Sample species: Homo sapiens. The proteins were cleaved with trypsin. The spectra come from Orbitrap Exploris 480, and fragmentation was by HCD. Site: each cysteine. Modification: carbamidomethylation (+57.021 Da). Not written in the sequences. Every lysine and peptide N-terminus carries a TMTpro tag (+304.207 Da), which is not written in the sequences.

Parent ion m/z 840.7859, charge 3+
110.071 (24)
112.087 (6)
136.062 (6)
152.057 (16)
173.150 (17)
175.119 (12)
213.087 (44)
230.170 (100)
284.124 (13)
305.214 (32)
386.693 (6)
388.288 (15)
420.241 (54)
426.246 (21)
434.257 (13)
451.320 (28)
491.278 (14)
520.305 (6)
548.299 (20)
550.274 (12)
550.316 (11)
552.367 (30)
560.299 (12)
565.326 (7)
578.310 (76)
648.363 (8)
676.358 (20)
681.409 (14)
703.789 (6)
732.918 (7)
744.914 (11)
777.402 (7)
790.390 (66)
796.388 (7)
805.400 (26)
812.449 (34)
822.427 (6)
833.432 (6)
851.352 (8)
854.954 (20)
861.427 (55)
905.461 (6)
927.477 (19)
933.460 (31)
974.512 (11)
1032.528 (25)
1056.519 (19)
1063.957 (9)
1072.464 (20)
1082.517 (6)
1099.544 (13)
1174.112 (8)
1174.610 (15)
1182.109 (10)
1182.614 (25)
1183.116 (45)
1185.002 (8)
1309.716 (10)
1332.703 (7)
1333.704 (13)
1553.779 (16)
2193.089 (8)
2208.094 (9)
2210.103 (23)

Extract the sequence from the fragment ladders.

The precursor, m/z 840.7859 with charge state 3+, has neutral mass 2519.336 Da.

Here is the y series, read from the C-terminus and starting from water plus a proton (19.018):
y1 451.320: +432.302 = K(+304.21)
y2 552.367: +101.047 = T
y3 681.409: +129.042 = E
y4 812.449: +131.040 = M
y5 927.477: +115.028 = D
y6 1056.519: +129.042 = E
Interval from the last y ion to the full peptide (MH+): 1463.82 = an open gap

b-ion ladder, read starting at the N-terminus, from a single proton (1.007):
b1 420.241: +419.234 = D with the terminal +304.21
b2 548.299: +128.058 = Q
b3 676.358: +128.059 = Q
b4 805.400: +129.042 = E
b5 933.460: +128.060 = Q
b6 1032.528: +99.068 = V

Given the precursor mass, the b ion at 1032.528 and the y ion at 1056.519 break bonds that are 432.30 apart: K(+304.21)

For the matched peptide, DQQEQVKEDMETK, the calculated mass is 2519.336 Da.

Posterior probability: 0.99
Peak identities: 305.214 = whole tag, 420.241 = b1, 451.320 = y1, 520.305 = a2, 548.299 = b2, 552.367 = y2, 648.363 = a3, 676.358 = b3, 681.409 = y3, 732.918 = b7 2+, 744.914 = y7 2+, 777.402 = a4, 805.400 = b4, 812.449 = y4, 854.954 = b9 2+, 905.461 = a5, 927.477 = y5, 933.460 = b5, 1032.528 = b6, 1056.519 = y6